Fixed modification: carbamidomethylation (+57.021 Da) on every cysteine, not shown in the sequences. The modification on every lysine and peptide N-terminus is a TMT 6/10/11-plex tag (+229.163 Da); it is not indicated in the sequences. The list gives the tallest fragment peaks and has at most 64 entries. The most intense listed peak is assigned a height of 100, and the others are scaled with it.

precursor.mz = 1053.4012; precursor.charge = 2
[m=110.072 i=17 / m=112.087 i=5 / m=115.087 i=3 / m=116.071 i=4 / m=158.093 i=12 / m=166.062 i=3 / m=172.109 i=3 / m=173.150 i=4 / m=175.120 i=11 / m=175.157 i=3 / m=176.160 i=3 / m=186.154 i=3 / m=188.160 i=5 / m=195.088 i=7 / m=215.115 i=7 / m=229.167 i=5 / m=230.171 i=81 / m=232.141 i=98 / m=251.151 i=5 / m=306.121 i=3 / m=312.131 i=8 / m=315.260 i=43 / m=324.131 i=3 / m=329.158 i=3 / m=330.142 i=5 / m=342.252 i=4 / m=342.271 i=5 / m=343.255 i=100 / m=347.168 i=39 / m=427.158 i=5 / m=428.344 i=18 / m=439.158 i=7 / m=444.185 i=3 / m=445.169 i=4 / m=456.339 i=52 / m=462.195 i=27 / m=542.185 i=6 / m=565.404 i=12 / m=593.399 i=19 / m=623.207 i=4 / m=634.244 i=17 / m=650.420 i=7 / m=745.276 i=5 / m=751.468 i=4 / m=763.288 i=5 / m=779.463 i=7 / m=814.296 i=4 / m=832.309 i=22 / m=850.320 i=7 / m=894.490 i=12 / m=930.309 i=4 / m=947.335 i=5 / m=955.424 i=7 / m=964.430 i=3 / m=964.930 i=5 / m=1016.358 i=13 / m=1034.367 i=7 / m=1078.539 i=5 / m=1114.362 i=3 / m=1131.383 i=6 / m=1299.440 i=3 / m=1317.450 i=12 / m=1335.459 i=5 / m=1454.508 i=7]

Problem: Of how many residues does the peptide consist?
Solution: Its length is 16 residues.

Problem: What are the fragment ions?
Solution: 175.120 -> y(1); 232.141 -> y(2); 347.168 -> y(3); 462.195 -> y(4); 634.244 -> y(6); 763.288 -> y(7); 343.255 -> b(1); 456.339 -> b(2); 593.399 -> b(3); 650.420 -> b(4); 779.463 -> b(5); 894.490 -> b(6); 158.093 -> y(1)-NH3; 215.115 -> y(2)-NH3; 329.158 -> y(3)-H2O; 330.142 -> y(3)-NH3; 444.185 -> y(4)-H2O; 445.169 -> y(4)-NH3; 745.276 -> y(7)-H2O; 832.309 -> y(8)-H3PO4; 947.335 -> y(9)-H3PO4; 1078.539 -> b(8)-H3PO4; 315.260 -> a(1); 428.344 -> a(2); 565.404 -> a(3); 751.468 -> a(5); 195.088 -> int. HG; 251.151 -> int. IH; 306.121 -> int. HGE-H2O; 324.131 -> int. HGE; 439.158 -> int. HGED; 110.072 -> Imm-H; 112.087 -> Imm-R-NH3; 230.171 -> whole tag

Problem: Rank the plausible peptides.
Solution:
- LIHGEDS[Phospho]DS[Phospho]EGDDDGR | 0.99

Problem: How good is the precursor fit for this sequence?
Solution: Since the calculated m/z is 1053.3986, the error works out to +2.5 ppm.

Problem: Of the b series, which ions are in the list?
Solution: b1, b2, b3, b4, b5 and b6.

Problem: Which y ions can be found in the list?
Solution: y1, y2, y3, y4, y6 and y7.